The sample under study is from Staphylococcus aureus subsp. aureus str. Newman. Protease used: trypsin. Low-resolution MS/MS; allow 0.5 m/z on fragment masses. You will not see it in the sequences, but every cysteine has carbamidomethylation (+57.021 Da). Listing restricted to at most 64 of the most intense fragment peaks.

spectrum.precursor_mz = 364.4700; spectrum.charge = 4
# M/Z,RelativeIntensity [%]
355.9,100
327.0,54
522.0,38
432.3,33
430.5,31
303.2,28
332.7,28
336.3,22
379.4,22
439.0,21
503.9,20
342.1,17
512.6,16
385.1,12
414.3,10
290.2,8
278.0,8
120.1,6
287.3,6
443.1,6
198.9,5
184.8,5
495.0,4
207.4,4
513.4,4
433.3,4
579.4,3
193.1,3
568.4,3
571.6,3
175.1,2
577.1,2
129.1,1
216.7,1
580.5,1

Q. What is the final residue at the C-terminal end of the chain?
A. Arginine [R].

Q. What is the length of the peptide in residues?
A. It contains 12 residues.

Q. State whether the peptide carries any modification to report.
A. No modifications to list.

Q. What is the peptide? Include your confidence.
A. KGKVPRPIFEQR
Conf.: near certain
Other possibilities: none in contention

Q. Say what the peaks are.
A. 120.1 is imm F | 175.1 is y1 | 207.4 is b4(2+) | 290.2 is y4(2+) | 303.2 is y2 | 342.1 is b9(3+) | 414.3 is y3-H2O | 432.3 is y3 | 433.3 is y3+i | 439.0 is b8(2+) | 443.1 is y11(3+) | 512.6 is b9(2+) | 522.0 is y8(2+) | 571.6 is y9(2+) | 579.4 is y4 | 580.5 is y4+i

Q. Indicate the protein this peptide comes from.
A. Trigger factor (tig, A6QHK9), residues 46 to 57.

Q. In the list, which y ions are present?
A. y1, y2, y3, y4, y8, y9 and y11.

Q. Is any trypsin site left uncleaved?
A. 2 left uncut: after K1 and K3.

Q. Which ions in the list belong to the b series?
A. b4, b8 and b9.